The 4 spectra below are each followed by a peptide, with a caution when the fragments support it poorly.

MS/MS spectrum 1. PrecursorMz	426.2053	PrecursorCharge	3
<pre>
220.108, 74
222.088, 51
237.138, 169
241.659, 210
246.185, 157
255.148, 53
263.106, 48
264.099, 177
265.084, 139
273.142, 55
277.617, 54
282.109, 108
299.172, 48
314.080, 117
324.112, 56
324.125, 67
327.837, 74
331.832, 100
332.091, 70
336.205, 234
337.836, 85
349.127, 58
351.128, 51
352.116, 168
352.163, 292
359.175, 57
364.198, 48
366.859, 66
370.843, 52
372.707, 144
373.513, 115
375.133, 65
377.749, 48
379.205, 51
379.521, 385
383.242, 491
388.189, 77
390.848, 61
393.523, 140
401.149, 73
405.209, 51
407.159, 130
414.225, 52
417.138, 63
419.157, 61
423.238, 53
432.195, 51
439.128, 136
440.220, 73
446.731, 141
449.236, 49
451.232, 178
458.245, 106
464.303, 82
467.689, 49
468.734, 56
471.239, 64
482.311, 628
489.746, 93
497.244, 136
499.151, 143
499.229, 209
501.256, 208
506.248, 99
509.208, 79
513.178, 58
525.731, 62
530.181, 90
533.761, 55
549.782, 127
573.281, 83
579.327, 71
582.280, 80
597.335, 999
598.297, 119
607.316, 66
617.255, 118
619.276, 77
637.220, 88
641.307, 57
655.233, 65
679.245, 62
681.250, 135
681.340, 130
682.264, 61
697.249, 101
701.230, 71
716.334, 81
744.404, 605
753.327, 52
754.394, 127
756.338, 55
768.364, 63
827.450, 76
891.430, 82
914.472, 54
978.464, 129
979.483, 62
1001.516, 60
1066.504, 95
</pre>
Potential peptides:
#1 NPSSM(+15.99)FDVHVK, 0.98
Peak annotations: [(246.185, "y2 +VK"), (383.242, "y3 +H"), (482.311, "y4 +V"), (241.659, "y4 2+"), (597.335, "y5 +D"), (299.172, "y5 2+"), (744.404, "y6 +F"), (372.707, "y6 2+"), (891.430, "y7 +M(+15.99)"), (978.464, "y8 +S"), (489.746, "y8 2+"), (388.189, "y10 3+ +PS"), (464.303, "y4-H2O"), (579.327, "y5-H2O"), (364.198, "y6-NH3 2+"), (914.472, "y8-CH4SO"), (282.109, "b3-NH3"), (1066.504, "b10-CH4SO"), (336.205, "VHV internal"), (352.163, "DVH internal"), (419.157, "PSSM(+15.99) internal"), (451.232, "DVHV internal"), (499.229, "FDVH internal"), (509.208, "M(+15.99)FDV internal")]

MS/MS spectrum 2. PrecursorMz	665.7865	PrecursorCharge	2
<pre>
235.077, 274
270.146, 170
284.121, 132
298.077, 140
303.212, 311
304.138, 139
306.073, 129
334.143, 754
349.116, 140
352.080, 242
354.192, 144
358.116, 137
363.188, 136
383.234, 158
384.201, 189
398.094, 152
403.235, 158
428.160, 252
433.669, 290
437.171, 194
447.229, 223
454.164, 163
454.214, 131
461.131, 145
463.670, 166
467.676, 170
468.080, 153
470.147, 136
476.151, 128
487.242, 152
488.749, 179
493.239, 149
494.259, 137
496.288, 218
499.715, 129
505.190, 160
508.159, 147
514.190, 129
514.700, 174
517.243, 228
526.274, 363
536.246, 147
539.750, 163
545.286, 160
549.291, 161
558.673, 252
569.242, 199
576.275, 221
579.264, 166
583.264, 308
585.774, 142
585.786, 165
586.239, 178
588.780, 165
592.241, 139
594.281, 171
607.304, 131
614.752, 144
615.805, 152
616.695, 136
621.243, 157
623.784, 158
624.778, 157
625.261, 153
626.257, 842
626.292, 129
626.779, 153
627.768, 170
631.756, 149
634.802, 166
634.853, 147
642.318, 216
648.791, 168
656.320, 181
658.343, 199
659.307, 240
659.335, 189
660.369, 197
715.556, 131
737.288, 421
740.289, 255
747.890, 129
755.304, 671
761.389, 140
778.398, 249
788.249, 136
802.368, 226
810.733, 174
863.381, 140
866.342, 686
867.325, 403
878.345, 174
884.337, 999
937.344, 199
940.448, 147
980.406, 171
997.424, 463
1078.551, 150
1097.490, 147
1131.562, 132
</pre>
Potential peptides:
#1 M(+15.99)SVIEEGDC(+47.98)KR, 0.80
#2 anything else, 0.20
Peak annotations: [(303.212, "y2 +KR"), (454.214, "y3 +C(+47.98)"), (569.242, "y4 +D"), (626.257, "y5 +G"), (755.304, "y6 +E"), (884.337, "y7 +E"), (997.424, "y8 +I"), (235.077, "b2 +M(+15.99)S"), (334.143, "b3 +V"), (447.229, "b4 +I"), (576.275, "b5 +E"), (737.288, "y6-H2O"), (866.342, "y7-H2O"), (867.325, "y7-NH3"), (433.669, "y7-H2O 2+"), (980.406, "y8-NH3"), (539.750, "y9-H2O 2+"), (583.264, "y10-H2O 2+"), (270.146, "b3-CH4SO")]

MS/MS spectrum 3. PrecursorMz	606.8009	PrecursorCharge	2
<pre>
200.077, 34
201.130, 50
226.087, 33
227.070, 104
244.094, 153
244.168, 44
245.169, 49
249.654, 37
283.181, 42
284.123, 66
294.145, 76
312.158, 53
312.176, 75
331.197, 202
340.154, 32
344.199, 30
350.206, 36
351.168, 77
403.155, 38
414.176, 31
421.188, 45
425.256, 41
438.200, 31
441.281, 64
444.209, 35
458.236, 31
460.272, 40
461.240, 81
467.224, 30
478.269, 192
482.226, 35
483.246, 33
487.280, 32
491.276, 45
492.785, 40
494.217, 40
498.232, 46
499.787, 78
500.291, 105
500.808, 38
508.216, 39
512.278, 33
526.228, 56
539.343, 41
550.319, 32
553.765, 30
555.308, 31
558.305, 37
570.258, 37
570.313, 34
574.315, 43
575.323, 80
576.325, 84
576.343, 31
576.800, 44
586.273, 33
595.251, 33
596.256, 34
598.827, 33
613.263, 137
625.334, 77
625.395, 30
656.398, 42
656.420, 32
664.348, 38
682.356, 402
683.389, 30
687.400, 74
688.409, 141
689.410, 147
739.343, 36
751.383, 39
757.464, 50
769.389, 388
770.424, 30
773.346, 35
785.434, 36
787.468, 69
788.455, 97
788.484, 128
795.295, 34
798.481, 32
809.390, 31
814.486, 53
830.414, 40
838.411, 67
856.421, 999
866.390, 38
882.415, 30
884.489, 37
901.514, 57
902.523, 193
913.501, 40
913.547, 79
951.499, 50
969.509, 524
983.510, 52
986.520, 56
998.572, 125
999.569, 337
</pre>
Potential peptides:
#1 DQISSGFFSPK, 0.99
Peak annotations: [(244.168, "y2 +PK"), (331.197, "y3 +S"), (478.269, "y4 +F"), (625.334, "y5 +F"), (682.356, "y6 +G"), (769.389, "y7 +S"), (856.421, "y8 +S"), (969.509, "y9 +I"), (244.094, "b2 +DQ"), (444.209, "b4 +IS"), (882.415, "b8"), (461.240, "y4-NH3"), (664.348, "y6-H2O"), (751.383, "y7-H2O"), (838.411, "y8-H2O"), (951.499, "y9-H2O"), (227.070, "b2-NH3"), (340.154, "b3-NH3"), (570.258, "b6-H2O")]

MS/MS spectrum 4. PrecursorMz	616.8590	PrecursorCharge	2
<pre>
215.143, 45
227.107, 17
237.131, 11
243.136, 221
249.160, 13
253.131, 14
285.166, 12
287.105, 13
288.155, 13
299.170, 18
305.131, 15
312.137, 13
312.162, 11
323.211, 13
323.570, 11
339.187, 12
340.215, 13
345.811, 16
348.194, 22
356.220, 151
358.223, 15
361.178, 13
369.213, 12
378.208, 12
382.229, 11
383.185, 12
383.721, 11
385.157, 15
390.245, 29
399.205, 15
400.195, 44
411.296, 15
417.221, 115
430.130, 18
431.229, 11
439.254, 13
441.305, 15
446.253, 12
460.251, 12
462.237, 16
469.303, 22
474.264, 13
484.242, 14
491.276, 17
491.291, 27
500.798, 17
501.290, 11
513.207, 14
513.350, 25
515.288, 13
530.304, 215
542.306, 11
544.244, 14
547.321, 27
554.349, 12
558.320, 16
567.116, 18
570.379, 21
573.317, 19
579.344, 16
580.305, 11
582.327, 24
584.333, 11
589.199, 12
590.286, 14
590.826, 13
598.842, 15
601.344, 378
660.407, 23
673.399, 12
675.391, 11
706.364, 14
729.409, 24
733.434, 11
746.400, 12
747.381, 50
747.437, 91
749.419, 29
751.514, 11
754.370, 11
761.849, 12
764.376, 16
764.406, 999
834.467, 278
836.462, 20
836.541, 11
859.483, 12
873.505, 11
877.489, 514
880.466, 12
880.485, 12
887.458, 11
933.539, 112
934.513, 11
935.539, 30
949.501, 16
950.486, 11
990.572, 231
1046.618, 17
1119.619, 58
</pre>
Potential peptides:
#1 LEIIYAINQR, 0.99
Peak annotations: [(417.221, "y3 +NQR"), (530.304, "y4 +I"), (601.344, "y5 +A"), (764.406, "y6 +Y"), (877.489, "y7 +I"), (439.254, "y7 2+"), (990.572, "y8 +I"), (1119.619, "y9 +E"), (243.136, "b2 +LE"), (356.220, "b3 +I"), (469.303, "b4 +I"), (285.166, "y2-H2O"), (400.195, "y3-NH3"), (747.381, "y6-NH3"), (215.143, "a2"), (441.305, "a4"), (299.170, "AIN internal"), (348.194, "IYA internal"), (462.237, "YAIN internal")]

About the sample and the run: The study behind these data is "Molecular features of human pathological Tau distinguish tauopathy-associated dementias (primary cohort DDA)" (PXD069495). The sample comes from Homo sapiens. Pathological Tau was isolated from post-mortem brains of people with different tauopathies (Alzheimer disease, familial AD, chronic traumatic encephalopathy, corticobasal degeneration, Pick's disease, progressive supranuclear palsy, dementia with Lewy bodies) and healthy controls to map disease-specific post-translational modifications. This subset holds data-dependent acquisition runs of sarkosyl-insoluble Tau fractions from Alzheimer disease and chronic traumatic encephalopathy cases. Recorded for this sample: material: cerebral cortex; clinical group: Alzheimer disease; extract: sarkosyl-insoluble fraction. The protein sample was treated with trypsin for digestion. Instrument | timsTOF Pro.